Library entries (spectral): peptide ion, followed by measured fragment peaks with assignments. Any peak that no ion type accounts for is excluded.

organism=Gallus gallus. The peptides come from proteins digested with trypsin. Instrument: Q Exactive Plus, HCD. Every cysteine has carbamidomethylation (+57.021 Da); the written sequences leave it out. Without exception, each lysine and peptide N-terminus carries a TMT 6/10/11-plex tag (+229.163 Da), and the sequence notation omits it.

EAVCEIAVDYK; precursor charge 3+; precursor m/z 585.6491
102.055 = 20 (immonium E)
133.043 = 26 (immonium C(cam))
136.075 = 7 (immonium Y)
143.117 = 9 (AV-CO internal)
171.112 = 5 (AV internal)
230.170 = 38 (whole tag)
290.080 = 11 (CE internal)
359.211 = 7 (b1)
376.275 = 74 (y1)
430.248 = 22 (b2)
501.323 = 5 (a3)
529.317 = 47 (b3)
539.337 = 67 (y2)
654.364 = 57 (y3)
689.346 = 28 (b4)
753.432 = 24 (y4)
790.396 = 15 (a5)
818.388 = 100 (b5)
824.468 = 20 (y5)
931.472 = 12 (b6)
1002.508 = 10 (b7)
Estimated probability: 0.99

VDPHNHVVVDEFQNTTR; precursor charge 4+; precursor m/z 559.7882
101.071 = 9 (immonium Q)
102.055 = 7 (immonium E)
110.071 = 15 (immonium H)
120.081 = 92 (immonium F)
175.119 = 15 (y1)
230.170 = 13 (whole tag)
259.139 = 5 (y2-NH3)
276.166 = 5 (y2)
329.237 = 7 (b1)
377.214 = 13 (y3)
396.713 = 8 (b5++)
444.264 = 100 (b2)
465.242 = 39 (b6++)
474.229 = 9 (y4-NH3)
486.219 = 11 (PHNH internal)
491.256 = 42 (y4)
514.776 = 35 (b7++)
564.310 = 18 (b8++)
585.285 = 11 (PHNHV internal)
602.287 = 19 (y5-NH3)
613.844 = 6 (b9++)
619.314 = 26 (y5)
671.357 = 18 (b10++)
678.377 = 7 (b4)
684.355 = 6 (PHNHVV internal)
735.879 = 10 (b11++)
766.383 = 7 (y6)
792.418 = 11 (b5)
Estimated probability: 0.99

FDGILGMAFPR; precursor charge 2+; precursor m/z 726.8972
104.053 = 7 (immonium M)
120.081 = 18 (immonium F)
158.091 = 5 (y1-NH3)
175.118 = 10 (y1)
230.169 = 53 (whole tag)
255.144 = 25 (y2-NH3)
272.171 = 12 (y2)
349.243 = 12 (a1)
377.237 = 16 (b1)
492.264 = 86 (b2)
662.367 = 8 (b4)
678.336 = 6 (y6)
775.451 = 5 (b5)
832.468 = 14 (b6)
961.526 = 100 (y9)
1034.541 = 13 (b8)
1076.551 = 25 (y10)
Estimated probability: 0.99